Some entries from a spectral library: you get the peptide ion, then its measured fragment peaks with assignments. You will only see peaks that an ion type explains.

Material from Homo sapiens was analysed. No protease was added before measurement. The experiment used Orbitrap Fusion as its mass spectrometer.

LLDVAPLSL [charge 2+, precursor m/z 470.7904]
86.096; 100 (Imm-L/I)
132.102; 61 (y1+)
141.102; 3 (internal-AP-CO)
169.097; 4 (internal-AP)
183.149; 22 (internal-PL-CO)
187.108; 7 (internal-DV-CO)
199.181; 29 (a2+)
201.123; 12 (y2-H2O+)
211.144; 16 (internal-PL)
215.103; 8 (internal-DV)
219.134; 73 (y2+)
227.176; 19 (b2+)
229.118; 3 (internal-LD)
280.166; 7 (internal-PLS-H2O)
282.182; 4 (internal-APL)
286.140; 10 (internal-DVA)
298.177; 13 (internal-PLS)
328.187; 11 (internal-LDV)
342.202; 31 (b3+)
383.193; 3 (internal-DVAP)
399.224; 20 (internal-LDVA)
411.261; 14 (y4-H2O+)
413.277; 8 (a4+)
429.271; 45 (y4+)
441.271; 12 (b4+)
482.297; 3 (y5-H2O+)
484.313; 10 (a5+)
500.308; 18 (y5+)
512.308; 46 (b5+)
609.361; 19 (b6+)
694.450; 5 (a7+)
696.392; 8 (y7-H2O+)
714.403; 5 (y7+)
722.445; 50 (b7+)
791.466; 15 (b8-H2O+)
809.477; 60 (b8+)
Match confidence: 0.99

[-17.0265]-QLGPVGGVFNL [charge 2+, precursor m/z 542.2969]
86.097; 35 (Imm-L/I)
120.082; 57 (Imm-F)
132.103; 26 (y1+)
197.130; 14 (a2+)
214.120; 13 (internal-VGG)
225.125; 10 (b2+)
246.147; 22 (y2+)
379.199; 16 (b4+)
393.214; 14 (y3+)
450.275; 100 (a5+)
478.269; 74 (b5+)
535.292; 19 (b6+)
589.303; 15 (y6-NH3+)
592.313; 23 (b7+)
606.330; 76 (y6+)
691.382; 44 (b8+)
838.449; 11 (b9+)
Match confidence: 0.99